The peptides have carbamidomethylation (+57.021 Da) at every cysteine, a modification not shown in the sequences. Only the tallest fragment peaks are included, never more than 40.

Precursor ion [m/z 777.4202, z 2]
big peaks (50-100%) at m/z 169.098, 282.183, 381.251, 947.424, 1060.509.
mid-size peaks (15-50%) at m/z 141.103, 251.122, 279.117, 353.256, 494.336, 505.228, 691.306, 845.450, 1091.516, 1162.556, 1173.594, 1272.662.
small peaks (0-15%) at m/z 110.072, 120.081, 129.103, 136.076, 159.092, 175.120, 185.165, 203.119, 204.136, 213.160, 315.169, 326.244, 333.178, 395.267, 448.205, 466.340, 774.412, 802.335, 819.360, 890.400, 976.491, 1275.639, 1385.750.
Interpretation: PALVLLGAQWGDEGK [confident, 99%]
Modified residues: none; Formula: C71H112N18O21; Cleavages seen: 12 of 14; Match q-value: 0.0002; From protein: Adenylosuccinate synthetase (purA2, A0ABY3Z3R6); Protein positions: 2-16; Taxon: Streptomyces rimosus
Matched peaks: 129.10 y1-18, 141.10 a2, 159.09 immonium W, 169.10 b2, 185.17 internal LV-28, 204.14 y2, 213.16 internal LV, 282.18 b3, 315.17 y3-18, 326.24 internal LVL, 333.18 y3, 353.26 a4, 381.25 b4, 448.21 y4, 466.34 a5, 494.34 b5, 505.23 y5, 691.31 y6, 802.34 y7-17, 819.36 y7, 890.40 y8, 947.42 y9, 1060.51 y10, 1173.59 y11, 1272.66 y12, 1385.75 y13

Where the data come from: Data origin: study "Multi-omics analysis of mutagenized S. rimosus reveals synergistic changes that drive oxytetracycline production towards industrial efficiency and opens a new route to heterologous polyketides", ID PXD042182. The sample analysed here came from Streptomyces rimosus subsp. rimosus. Recorded for this sample: material: cells. Protein digestion was performed with trypsin. Spectrometer: Q Exactive HF. Processing: isotope clusters collapsed and converted to charge 1; other peaks left as measured.